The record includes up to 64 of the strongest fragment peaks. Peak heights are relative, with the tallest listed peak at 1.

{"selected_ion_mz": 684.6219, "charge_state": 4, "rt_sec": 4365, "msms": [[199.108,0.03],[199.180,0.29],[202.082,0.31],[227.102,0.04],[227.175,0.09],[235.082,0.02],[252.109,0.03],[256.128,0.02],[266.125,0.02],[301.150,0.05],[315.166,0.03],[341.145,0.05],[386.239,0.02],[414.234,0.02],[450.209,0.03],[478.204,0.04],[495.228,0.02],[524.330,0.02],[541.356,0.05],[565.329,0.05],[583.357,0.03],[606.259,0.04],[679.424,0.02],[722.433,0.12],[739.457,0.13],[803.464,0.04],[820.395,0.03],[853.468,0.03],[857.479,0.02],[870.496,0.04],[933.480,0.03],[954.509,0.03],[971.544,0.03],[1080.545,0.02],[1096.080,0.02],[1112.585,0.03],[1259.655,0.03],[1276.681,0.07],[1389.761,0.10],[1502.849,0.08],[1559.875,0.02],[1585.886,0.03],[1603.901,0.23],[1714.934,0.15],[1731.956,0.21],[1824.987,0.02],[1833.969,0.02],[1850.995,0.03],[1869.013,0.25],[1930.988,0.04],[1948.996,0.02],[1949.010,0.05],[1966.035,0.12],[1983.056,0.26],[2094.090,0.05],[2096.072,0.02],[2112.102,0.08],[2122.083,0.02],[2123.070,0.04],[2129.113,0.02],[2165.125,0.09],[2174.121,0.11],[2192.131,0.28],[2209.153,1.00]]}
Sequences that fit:
* ILSNVPENHQTLLFSATMPTPIRR (prob. 0.99)
Formula: C121H199N35O35S | Calculated monoisotopic mass: 2734.4589 Da | Precursor mass error: -0.1 ppm | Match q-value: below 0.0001 | Source protein: DEAD-box ATP-dependent RNA helicase CshA (cshA, A0A0B6AW52) | Residues: 168-191 | Species: Priestia megaterium | Measured neutral mass: 2734.458 Da
Assignments:
199.11,internal PT
199.18,a2
202.08,internal SN
227.10,internal PE
227.18,b2
252.11,internal NH
266.13,internal HQ
301.15,internal SNV
315.17,internal LSN
341.15,internal PEN
414.23,internal LSNV
478.20,internal PENH
524.33,y4-NH3
541.36,y4
606.26,internal PENHQ
722.43,y6-NH3
739.46,y6
853.47,y7-NH3
857.48,y15-H2O++
870.50,y7
954.51,y8-NH3
971.54,y8
1096.08,y19-H2O++
1112.59,y10-NH3
1259.66,y11-NH3
1276.68,y11
1389.76,y12
1502.85,y13
1585.89,y14-H2O
1603.90,y14
1714.93,y15-NH3
1731.96,y15
1851.00,y16-H2O
1869.01,y16
1966.04,y17-NH3
1983.06,y17
2112.10,y18
2192.13,y19-NH3
2209.15,y19

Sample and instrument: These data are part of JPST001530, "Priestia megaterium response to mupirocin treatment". Species: Priestia megaterium NBRC 15308 = ATCC 14581. Recorded for this sample: strain: NBRC 15308 (ATCC 14581). The peptides come from proteins digested with trypsin. MS instrument: Q Exactive.